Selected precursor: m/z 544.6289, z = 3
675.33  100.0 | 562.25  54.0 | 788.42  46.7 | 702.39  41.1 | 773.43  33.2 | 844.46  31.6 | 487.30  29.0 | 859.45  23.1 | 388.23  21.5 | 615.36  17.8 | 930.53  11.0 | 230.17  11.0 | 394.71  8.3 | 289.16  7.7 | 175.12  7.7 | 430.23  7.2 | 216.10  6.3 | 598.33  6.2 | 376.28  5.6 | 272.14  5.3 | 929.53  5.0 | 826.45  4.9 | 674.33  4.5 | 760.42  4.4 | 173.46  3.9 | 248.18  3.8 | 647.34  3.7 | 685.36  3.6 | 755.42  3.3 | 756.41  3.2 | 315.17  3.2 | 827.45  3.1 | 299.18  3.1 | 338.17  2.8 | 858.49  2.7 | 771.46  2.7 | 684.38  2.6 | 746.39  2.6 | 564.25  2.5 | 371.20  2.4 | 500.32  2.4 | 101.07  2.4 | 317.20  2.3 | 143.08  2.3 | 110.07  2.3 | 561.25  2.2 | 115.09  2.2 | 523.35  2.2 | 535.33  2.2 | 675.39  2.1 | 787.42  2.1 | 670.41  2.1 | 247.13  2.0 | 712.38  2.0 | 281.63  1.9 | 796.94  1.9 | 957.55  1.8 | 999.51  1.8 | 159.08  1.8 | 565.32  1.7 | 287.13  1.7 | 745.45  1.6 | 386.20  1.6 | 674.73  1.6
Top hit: [+229.1629]-C[+57.0215]GDLLAASQVVNR
Certainty: 99%
Error: -0.9 ppm
Matched intensity: 83%
Backbone bonds with an ion: 10 of 12
Assigned peaks:
675.33  100.0 = b4 | 562.25  54.0 = b3 | 788.42  46.7 = b5 | 702.39  41.1 = y6 | 773.43  33.2 = y7 | 844.46  31.6 = y8 | 487.30  29.0 = y4 | 859.45  23.1 = b6 | 388.23  21.5 = y3 | 615.36  17.8 = y5 | 930.53  11.0 = unknown | 230.17  11.0 = cleaved tag | 394.71  8.3 = unknown | 289.16  7.7 = y2 | 175.12  7.7 = y1 | 430.23  7.2 = unknown | 216.10  6.3 = int. SQ | 598.33  6.2 = y5-NH3 | 376.28  5.6 = unknown | 272.14  5.3 = y2-NH3 | 929.53  5.0 = unknown | 826.45  4.9 = y8-H2O | 674.33  4.5 = unknown | 760.42  4.4 = a5 | 173.46  3.9 = unknown | 248.18  3.8 = unknown | 647.34  3.7 = a4 | 685.36  3.6 = y6-NH3 | 755.42  3.3 = y7-H2O | 756.41  3.2 = y7-NH3 | 315.17  3.2 = int. SQV | 827.45  3.1 = unknown | 299.18  3.1 = unknown | 338.17  2.8 = unknown | 858.49  2.7 = unknown | 771.46  2.7 = unknown | 684.38  2.6 = y6-H2O | 746.39  2.6 = unknown | 564.25  2.5 = unknown | 371.20  2.4 = y3-NH3 | 500.32  2.4 = unknown | 101.07  2.4 = imm Q | 317.20  2.3 = unknown | 143.08  2.3 = int. AA | 110.07  2.3 = unknown | 561.25  2.2 = unknown | 115.09  2.2 = int. AA-CO | 523.35  2.2 = unknown | 535.33  2.2 = unknown | 675.39  2.1 = unknown | 787.42  2.1 = unknown | 670.41  2.1 = unknown | 247.13  2.0 = unknown | 712.38  2.0 = unknown | 281.63  1.9 = unknown | 796.94  1.9 = unknown | 957.55  1.8 = y9 | 999.51  1.8 = b8-H2O | 159.08  1.8 = int. AS | 565.32  1.7 = unknown | 287.13  1.7 = int. ASQ | 745.45  1.6 = unknown | 386.20  1.6 = int. ASQV | 674.73  1.6 = unknown

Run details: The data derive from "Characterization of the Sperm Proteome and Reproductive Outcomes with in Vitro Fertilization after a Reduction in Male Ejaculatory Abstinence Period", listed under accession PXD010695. The biological source of the sample is Homo sapiens. Experimental condition: material: sperm from semen; clinical group: normal. Digestion protease: trypsin. The instrument in this experiment was Orbitrap Fusion; ions were fragmented by HCD.